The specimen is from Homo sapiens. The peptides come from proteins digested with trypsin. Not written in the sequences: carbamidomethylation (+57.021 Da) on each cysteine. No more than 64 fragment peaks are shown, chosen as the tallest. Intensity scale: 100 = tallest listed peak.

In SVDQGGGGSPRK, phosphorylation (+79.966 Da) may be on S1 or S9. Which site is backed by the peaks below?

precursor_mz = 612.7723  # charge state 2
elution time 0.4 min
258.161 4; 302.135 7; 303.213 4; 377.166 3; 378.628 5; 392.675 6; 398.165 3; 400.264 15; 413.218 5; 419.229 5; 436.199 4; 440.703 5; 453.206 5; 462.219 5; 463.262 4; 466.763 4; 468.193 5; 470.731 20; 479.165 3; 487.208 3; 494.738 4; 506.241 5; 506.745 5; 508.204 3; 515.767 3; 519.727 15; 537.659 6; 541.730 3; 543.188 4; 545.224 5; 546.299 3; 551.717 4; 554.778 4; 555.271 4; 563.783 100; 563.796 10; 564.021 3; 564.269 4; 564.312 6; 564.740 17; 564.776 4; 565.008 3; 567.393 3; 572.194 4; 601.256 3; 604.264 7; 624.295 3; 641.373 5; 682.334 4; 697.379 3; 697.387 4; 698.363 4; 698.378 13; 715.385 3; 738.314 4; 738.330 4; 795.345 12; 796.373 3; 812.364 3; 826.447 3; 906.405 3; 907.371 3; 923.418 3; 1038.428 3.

Modification site S9, peptide SVDQGGGGS(+79.97)PRK. The evidence from b3 at 302.135, y10++ at 519.727 and y8 at 795.345 fits S9 and not S1.

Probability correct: 0.99
Assigned peaks: b3 = 302.135, y2 = 303.213, y3 = 400.264, y9-H3PO4++ = 413.218, y9-H2O++ = 453.206, y10-H3PO4++ = 470.731, b5 = 487.208, y10++ = 519.727, parent-H3PO4++ = 563.783, b7 = 601.256, parent-NH3++ = 604.264, y5 = 624.295, y8-H3PO4 = 697.379, y7 = 738.330, y8 = 795.345, y9 = 923.418, y10 = 1038.428